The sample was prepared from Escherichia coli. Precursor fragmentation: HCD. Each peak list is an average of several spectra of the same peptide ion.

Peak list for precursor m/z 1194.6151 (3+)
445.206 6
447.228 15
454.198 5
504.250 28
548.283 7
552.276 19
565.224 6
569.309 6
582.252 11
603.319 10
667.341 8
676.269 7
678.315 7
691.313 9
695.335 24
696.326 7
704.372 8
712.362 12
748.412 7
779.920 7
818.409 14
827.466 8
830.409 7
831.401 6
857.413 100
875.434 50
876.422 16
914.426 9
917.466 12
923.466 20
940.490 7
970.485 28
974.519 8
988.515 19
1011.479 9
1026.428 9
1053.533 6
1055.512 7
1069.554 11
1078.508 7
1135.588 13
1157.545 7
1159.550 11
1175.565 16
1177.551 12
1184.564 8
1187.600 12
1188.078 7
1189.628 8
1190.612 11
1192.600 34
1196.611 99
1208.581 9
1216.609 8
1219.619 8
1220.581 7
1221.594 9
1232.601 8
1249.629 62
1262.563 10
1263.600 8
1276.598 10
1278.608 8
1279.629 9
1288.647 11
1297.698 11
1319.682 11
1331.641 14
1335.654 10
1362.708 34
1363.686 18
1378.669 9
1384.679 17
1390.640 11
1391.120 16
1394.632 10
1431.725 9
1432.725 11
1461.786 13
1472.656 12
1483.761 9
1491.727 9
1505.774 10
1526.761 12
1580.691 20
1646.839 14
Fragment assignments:
- y5, 447.228
- y6 +G, 504.250
- y7 +V, 603.319
- y8 +T, 704.372
- y9 +N, 818.409
- y10 +G, 875.434
- y11 +L, 988.515
- y12 +F, 1135.588
- y13 +G, 1192.600
- y14 +G, 1249.629
- y15 +L, 1362.708
- y16 +V, 1461.786
- y19 +GGA, 1646.839
- b17^2, 876.422
- y10-18, 857.413
- y11-18, 970.485
- y13-17, 1175.565
- y14-17, 1232.601
- y31-18^2, 1378.669
- b12-17, 1263.600
- b27-18^2, 1288.647
Likeliest peptide: N[Deamidated]VRPVQIQGGDDSN[Deamidated]VIGAIGGAVLGGFLGNTVGGGTGR
Posterior probability: 0.90
Modified residues: deamidation on N1 and deamidation on N14; Calculated mass: 3580.8234 Da; Protein's organism: Escherichia coli